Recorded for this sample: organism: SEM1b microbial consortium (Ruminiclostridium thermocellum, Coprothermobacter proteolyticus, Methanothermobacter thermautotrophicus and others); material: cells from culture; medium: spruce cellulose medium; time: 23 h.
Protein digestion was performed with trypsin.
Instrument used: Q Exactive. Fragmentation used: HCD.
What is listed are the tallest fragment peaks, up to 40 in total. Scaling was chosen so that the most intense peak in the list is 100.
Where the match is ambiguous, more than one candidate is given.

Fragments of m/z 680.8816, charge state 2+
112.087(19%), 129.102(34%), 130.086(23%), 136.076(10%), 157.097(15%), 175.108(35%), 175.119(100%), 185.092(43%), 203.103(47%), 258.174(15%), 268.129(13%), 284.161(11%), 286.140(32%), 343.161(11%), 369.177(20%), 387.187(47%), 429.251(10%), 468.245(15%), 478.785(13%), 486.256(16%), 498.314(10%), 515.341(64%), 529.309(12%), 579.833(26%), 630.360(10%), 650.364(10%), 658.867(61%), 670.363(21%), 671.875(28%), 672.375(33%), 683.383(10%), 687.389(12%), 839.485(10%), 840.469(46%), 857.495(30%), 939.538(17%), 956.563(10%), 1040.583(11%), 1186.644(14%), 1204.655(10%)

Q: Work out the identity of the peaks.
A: 175.12 -> y1, 515.34 -> y4, 687.39 -> y6, 857.50 -> y8, 429.25 -> y8(2+), 956.56 -> y9, 478.79 -> y9(2+), 529.31 -> y10(2+), 579.83 -> y11(2+), 203.10 -> b2, 1186.64 -> b12, 498.31 -> y4-NH3, 670.36 -> y6-NH3, 839.49 -> y8-H2O, 840.47 -> y8-NH3, 939.54 -> y9-NH3, 1040.58 -> y10-NH3, 185.09 -> b2-H2O, 286.14 -> b3-H2O, 387.19 -> b4-H2O, 486.26 -> b5-H2O, 175.11 -> a2, 671.88 -> precursor-H2O(2+), 129.10 -> internal VG-CO, 157.10 -> internal VG, 343.16 -> internal GLGD, 112.09 -> imm. R-NH3, 672.38 -> precursor-H2O(2+)+i

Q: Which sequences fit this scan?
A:
* TTTTVGLGDALRR, 99%